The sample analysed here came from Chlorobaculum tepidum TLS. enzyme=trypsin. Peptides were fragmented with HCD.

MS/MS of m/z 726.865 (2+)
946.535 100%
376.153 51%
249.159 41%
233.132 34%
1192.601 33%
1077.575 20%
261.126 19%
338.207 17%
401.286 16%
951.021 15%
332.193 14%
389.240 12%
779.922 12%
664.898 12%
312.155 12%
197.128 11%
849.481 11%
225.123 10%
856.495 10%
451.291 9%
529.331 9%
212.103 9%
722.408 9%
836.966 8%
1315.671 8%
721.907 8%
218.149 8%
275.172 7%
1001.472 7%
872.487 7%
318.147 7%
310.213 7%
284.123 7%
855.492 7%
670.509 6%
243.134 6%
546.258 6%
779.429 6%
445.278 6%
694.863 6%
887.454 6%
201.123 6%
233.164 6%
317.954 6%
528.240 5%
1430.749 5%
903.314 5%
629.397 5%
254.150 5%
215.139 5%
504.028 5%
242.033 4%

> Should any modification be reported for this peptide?
Yes, this peptide carries oxidation on M1.

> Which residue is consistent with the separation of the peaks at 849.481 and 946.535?
The observed gap, 97.054, agrees with the residue mass of proline (P), 97.053.

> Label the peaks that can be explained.
* 401.29 = y3+ +LLR
* 629.40 = y5+ +ID
* 849.48 = y7+ +GY
* 946.54 = y8+ +P
* 1077.58 = y9+ +M
* 1192.60 = y10+ +D
* 261.13 = b2+ +M(ox)I
* 376.15 = b3+ +D
* 197.13 = b2-CH4SO+
* 312.16 = b3-CH4SO+
* 233.13 = a2+
* 694.86 = prec-CH4SO++
* 546.26 = int(PGYID)

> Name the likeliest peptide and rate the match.
M(ox)IDMPGYIDLLR (confidence 99%)
Apparently also in the isolation window: M(ox)AVIELVDYAEAPSAAPVVSK (3+), giving b3+ 318.15, y5+ 529.33, y9+ 855.49, b8+ 887.45